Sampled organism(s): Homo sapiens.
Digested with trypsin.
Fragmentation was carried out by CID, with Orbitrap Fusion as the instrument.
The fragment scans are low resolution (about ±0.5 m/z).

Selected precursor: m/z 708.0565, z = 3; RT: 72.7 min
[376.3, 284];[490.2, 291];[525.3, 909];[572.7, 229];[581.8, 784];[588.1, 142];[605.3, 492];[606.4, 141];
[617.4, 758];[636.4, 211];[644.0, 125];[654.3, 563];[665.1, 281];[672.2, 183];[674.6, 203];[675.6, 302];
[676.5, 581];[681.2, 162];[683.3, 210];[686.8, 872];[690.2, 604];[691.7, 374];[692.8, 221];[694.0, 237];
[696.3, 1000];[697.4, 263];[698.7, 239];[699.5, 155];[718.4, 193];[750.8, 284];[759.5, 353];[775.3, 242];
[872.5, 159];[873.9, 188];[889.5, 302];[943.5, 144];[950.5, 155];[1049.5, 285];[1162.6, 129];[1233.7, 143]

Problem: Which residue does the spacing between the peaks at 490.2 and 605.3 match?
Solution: The gap is 115.1, which matches aspartate (D), residue mass 115.0.

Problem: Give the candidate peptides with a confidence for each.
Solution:
1. (tmt)-DGK(ac)YSQVLANGLDNK(tmt): confident, 99%

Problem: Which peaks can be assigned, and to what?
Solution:
| m/z | ion |
|---|---|
| 525.3 | b7 2+ |
| 581.8 | b8 2+ |
| 617.4 | b9 2+ |
| 605.3 | y3 |
| 759.5 | b12 2+ |
| 889.5 | y6 or y14 2+ |
| 490.2 | y2 |
| 1049.5 | b7 |
| 750.8 | b12-NH3 2+ or b12-H2O 2+ |
| 376.3 | y1 |
| 775.3 | y5 |
| 694.0 | b11-H2O 2+ or y11 2+ |
| 674.6 | b10 2+ |
| 718.4 | y4 |
| 873.9 | b14 2+ |
| 950.5 | b6 |
| 1233.7 | b9 |
| 588.1 | y3-NH3 |
| 606.4 | y3 iso1 |
| 1162.6 | b8 |

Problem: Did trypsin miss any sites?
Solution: None present.

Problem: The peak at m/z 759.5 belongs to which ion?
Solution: The peak at m/z 759.5 is the ion b12 2+, which here means the first 12 residues (DGKYSQVLANGL), charge 2+.

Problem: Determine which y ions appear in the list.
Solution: y1, y2, y3, y4 and y5.